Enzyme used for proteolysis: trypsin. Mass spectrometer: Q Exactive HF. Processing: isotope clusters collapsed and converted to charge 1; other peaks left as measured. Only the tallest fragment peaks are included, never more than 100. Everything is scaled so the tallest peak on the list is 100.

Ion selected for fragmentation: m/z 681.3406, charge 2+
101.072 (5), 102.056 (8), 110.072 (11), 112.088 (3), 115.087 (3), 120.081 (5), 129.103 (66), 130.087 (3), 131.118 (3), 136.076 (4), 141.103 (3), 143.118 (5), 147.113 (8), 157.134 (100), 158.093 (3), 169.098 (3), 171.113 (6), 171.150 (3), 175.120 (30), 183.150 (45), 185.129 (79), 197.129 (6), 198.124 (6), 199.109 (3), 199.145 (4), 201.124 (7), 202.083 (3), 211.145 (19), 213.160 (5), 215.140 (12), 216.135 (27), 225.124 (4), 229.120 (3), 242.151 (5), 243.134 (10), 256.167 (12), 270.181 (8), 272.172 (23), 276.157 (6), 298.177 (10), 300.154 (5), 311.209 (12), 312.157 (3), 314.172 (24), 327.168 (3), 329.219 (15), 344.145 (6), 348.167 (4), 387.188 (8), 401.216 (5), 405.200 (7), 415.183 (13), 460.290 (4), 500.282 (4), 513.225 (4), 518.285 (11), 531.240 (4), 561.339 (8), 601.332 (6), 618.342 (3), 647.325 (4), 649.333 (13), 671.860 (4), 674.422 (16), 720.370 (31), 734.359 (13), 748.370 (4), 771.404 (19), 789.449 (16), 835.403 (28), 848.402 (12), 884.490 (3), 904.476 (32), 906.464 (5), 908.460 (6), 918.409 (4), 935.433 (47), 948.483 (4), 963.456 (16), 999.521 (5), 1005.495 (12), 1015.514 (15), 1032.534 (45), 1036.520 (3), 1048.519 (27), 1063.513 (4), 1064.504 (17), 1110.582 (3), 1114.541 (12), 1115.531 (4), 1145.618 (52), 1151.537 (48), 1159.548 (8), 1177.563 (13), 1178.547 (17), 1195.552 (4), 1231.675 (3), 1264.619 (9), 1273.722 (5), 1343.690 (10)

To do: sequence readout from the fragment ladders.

Precursor m/z = 681.3406, charge = 2+, neutral mass = 1360.667 Da.

y-ion series, C-terminus onward, starting at 19.018 (water plus a proton):
y1 147.113: +128.095 = K
y2 276.157: +129.044 = E
y3 405.200: +129.043 = E
y4 518.285: +113.085 = L/I
y5 647.325: +129.040 = E
y6 734.359: +87.034 = S
y7 848.402: +114.043 = N
y8 935.433: +87.031 = S
y9 1048.519: +113.086 = L/I
y10 1177.563: +129.044 = E
MH+ minus the last y ion: 184.11 = a mass that would fit A + L/I

Reading the b ions from the N-terminus, with a proton (1.007) as the start:
b2 185.129: +184.122 = a mass that would fit A + L/I
b3 314.172: +129.043 = E

So far the sequence reads [184.122 Da]ELSNSELEEK, with masses in place of the unread parts. Each L may be isoleucine.

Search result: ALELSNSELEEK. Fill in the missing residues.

AL accounts for the 184.122 gap (calc. 184.121).
Total: 1360.672 Da calculated, 1360.667 Da from the precursor.

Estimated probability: 99%
Peak annotations:
  147.113 y1 +K
  276.157 y2 +E
  405.200 y3 +E
  518.285 y4 +L
  647.325 y5 +E
  734.359 y6 +S
  848.402 y7 +N
  935.433 y8 +S
  1048.519 y9 +L
  1177.563 y10 +E
  185.129 b2 +AL
  314.172 b3 +E
  129.103 y1-H2O
  130.087 y1-NH3
  387.188 y3-H2O
  918.409 y8-NH3
  1159.548 y10-H2O
  157.134 a2
  102.056 E immonium